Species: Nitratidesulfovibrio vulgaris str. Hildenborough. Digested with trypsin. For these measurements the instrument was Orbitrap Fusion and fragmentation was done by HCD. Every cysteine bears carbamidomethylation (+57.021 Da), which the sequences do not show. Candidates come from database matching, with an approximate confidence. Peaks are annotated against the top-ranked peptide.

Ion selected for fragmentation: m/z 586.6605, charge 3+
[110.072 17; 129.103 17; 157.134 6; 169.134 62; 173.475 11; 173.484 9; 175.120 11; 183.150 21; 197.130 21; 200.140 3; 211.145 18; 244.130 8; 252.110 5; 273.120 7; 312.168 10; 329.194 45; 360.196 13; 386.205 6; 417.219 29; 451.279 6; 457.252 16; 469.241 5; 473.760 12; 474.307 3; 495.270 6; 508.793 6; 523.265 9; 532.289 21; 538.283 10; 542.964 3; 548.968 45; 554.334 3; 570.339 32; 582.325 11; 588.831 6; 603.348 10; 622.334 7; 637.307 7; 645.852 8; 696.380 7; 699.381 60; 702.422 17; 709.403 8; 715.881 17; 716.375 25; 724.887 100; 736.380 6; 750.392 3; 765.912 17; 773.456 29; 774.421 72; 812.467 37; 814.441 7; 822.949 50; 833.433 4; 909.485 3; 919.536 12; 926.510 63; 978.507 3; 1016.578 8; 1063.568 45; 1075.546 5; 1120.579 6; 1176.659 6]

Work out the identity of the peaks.
y1 (175.120); y3 (329.194); y4 (457.252); y5 (570.339); y6 (699.381); y7 (812.467); y8 (926.510); y9 (1063.568); y9++ (532.289); y10 (1176.659); y10++ (588.831); y11++ (645.852); y12++ (696.380); y13++ (724.887); y14++ (774.421); y15++ (822.949); y15+++ (548.968); b2 (211.145); b6 (582.325); b9++ (473.760); y3-NH3 (312.168); y8-NH3 (909.485); y13-H2O++ (715.881); y13-NH3++ (716.375); y14-NH3++ (765.912); a2 (183.150); a6 (554.334); internal PV-CO (169.134); internal PV (197.130); internal HN (252.110); internal GTN (273.120); internal GTNL (386.205); internal PVGTN (469.241); Imm-H (110.072)

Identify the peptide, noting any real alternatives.
  IPVGTNLHNIELQPGR | almost certain, 99%